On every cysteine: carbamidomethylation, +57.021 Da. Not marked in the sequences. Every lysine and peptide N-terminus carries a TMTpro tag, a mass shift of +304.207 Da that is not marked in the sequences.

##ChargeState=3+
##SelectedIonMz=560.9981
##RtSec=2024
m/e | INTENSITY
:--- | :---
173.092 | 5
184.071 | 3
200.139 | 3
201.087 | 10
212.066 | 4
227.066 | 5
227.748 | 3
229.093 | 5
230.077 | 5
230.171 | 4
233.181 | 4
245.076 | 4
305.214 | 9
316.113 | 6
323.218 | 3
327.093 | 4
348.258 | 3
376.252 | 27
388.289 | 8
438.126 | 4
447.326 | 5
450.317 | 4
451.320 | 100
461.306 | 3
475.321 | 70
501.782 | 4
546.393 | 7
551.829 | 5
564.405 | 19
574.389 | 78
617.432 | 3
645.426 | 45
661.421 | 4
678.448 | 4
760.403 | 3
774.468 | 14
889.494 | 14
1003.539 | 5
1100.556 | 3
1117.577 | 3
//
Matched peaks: 173.09: int AE-CO, 201.09: int AE, 227.07: int ED-H2O, 229.09: int NN, 230.08: int DN, 245.08: int ED, 305.21: tag ion, 316.11: int AED, 348.26: a(1), 376.25: b(1), 447.33: a(2), 451.32: y(1), 475.32: b(2), 546.39: a(3), 564.41: y(2), 574.39: b(3), 617.43: a(4), 645.43: b(4), 661.42: y(3)-NH3, 678.45: y(3), 774.47: b(5), 889.49: b(6), 1003.54: b(7), 1100.56: b(8)-NH3, 1117.58: b(8)
Proposed sequence: AVVAEDNNIK [0.99]
Chemical formula: C61[13C]14H127N15[15N]4O23
Calculated mass: 1679.9703 Da
Mass error: +1.3 ppm
Matched intensity: 89%
Bond coverage: 9 of 9
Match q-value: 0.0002
Protein's organism: Homo sapiens
Neutral mass: 1679.972 Da
Residues whose order the peaks leave open: none

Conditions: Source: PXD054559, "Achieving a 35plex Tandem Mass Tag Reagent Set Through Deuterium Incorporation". Organism of origin: Homo sapiens. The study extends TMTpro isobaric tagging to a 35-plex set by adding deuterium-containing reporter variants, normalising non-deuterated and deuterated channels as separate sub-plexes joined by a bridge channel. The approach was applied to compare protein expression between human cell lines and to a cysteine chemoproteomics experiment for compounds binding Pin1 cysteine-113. Enzymatic digestion was performed using trypsin. The technique used to fragment the peptides was HCD.